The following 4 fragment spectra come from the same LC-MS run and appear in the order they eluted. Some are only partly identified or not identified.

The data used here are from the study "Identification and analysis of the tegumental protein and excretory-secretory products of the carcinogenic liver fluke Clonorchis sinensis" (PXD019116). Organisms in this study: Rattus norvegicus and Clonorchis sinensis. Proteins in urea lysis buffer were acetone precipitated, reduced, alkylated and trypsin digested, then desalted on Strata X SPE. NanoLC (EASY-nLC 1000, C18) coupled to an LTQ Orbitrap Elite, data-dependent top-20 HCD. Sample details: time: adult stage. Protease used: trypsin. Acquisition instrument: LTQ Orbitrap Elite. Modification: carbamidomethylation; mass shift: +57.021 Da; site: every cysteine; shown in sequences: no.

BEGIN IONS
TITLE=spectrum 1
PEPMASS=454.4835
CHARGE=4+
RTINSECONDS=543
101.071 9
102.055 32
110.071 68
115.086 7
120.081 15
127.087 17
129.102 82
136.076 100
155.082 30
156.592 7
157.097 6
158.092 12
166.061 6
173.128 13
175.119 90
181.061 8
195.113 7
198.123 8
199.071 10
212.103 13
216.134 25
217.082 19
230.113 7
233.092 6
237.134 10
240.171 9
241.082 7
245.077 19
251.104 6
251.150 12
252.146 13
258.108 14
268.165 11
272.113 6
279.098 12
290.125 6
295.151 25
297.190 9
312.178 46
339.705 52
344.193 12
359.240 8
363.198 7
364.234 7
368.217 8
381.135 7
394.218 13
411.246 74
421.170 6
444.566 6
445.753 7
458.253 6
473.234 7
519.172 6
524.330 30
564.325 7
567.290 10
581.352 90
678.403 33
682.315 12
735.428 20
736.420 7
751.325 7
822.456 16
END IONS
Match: ISKQEYDESGPGIVHR (prob. 0.99)
Formula: C78H123N23O27; Intensity explained: 77%
Peak identities:
101.071 imm Q
102.055 imm E
110.071 imm H
127.087 int. GP-CO
136.076 imm Y
155.082 int. GP
156.592 y2(2+)
158.092 y1-NH3
173.128 a2
175.119 y1
198.123 int. SK-H2O
199.071 int. ES-H2O
212.103 int. GPG
216.134 int. SK
217.082 int. ES
230.113 int. QE-CO
237.134 int. VH
245.077 int. DE
251.104 int. YD-CO
258.108 int. QE
268.165 int. PGI
279.098 int. YD
295.151 y2-NH3
312.178 y2
339.705 y6(2+)
344.193 int. SKQ
368.217 y7(2+)
394.218 y3-NH3
411.246 y3
421.170 int. QEY
473.234 int. SKQE
524.330 y4
564.325 y5-NH3
581.352 y5
678.403 y6
735.428 y7
822.456 y8

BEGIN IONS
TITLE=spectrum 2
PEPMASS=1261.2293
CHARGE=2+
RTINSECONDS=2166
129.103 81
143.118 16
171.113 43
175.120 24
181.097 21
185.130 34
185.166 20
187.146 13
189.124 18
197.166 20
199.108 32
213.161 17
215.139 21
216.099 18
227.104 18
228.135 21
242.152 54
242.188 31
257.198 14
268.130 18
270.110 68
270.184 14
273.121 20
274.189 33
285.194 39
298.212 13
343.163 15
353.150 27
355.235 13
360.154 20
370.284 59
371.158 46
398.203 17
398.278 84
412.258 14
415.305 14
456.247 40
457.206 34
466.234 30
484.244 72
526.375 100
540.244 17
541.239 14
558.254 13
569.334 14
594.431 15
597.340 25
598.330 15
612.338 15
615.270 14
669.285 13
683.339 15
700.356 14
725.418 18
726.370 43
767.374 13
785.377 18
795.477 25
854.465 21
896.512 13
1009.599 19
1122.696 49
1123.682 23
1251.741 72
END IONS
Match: KGVLKPGDTLIEPTSGNTGLGLALVA (prob. 0.90)
Formula: C112H193N29O36; Intensity explained: 55%
Peak identities:
171.113 y2-H2O
189.124 y2
228.135 int. GLG
242.152 int. GLA
257.198 a3
270.110 int. PGD
270.184 int. GVL
273.121 int. GNT
285.194 b3
298.212 int. LAL
343.163 int. PTSG
355.235 y4-H2O
360.154 int. TSGN
370.284 a4
371.158 int. PGDT
398.203 int. KPGD
398.278 b4
457.206 int. PTSGN
484.244 int. PGDTL
526.375 b5
558.254 int. PTSGNT
725.418 b14(2+)
795.477 b8
854.465 b17(2+)
896.512 b9
1009.599 b10
1122.696 b11
1251.741 b12

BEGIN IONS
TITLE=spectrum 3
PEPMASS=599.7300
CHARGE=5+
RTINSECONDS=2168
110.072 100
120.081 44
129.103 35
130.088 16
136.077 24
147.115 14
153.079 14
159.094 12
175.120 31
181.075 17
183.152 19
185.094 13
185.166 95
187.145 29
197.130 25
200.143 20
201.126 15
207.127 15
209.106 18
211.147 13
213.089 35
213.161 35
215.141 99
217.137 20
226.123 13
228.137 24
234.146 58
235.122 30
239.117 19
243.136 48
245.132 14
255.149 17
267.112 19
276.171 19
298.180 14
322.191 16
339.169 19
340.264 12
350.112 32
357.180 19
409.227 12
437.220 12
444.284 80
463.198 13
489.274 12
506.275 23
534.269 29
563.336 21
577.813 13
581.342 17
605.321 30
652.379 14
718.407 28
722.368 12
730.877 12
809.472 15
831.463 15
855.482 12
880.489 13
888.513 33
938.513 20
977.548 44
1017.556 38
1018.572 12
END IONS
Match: VIEINLDKLEPHVN(+0.98)GPFTPDLAHPISK (prob. 0.60) or VIEIN(+0.98)LDKLEPHVNGPFTPDLAHPISK (prob. 0.15) or VIEINLDKLEPHVNGPFTPDLAHPISK picked at isotope +1 (prob. 0.15)
The extra dalton could be deamidation or an isotope peak.
Peak identities for the leading candidate:
110.072 imm H
120.081 imm F
129.103 y1-H2O
130.088 y1-NH3
147.115 y1
185.166 a2
213.161 b2
234.146 y2
298.180 int. PIS
322.191 int. LAH
339.169 int. EIN-H2O
357.180 int. EIN
409.227 y11(3+)
444.284 y4
489.274 y9(2+)
534.269 int. PDLAH
563.336 y5-H2O
581.342 y5
652.379 y6
880.489 y8
977.548 y9

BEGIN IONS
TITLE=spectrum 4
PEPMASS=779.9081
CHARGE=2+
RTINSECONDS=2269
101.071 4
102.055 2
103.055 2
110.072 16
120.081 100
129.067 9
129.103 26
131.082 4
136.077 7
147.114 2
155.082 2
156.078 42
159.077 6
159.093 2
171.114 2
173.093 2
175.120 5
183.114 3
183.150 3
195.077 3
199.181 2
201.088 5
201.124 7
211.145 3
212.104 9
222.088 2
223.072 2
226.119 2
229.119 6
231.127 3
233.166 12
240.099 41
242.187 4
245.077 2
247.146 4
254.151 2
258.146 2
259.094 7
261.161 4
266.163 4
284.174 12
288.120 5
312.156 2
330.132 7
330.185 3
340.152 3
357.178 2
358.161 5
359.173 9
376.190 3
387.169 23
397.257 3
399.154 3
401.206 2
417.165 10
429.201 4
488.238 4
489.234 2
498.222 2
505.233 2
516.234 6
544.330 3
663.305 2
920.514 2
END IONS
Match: unidentified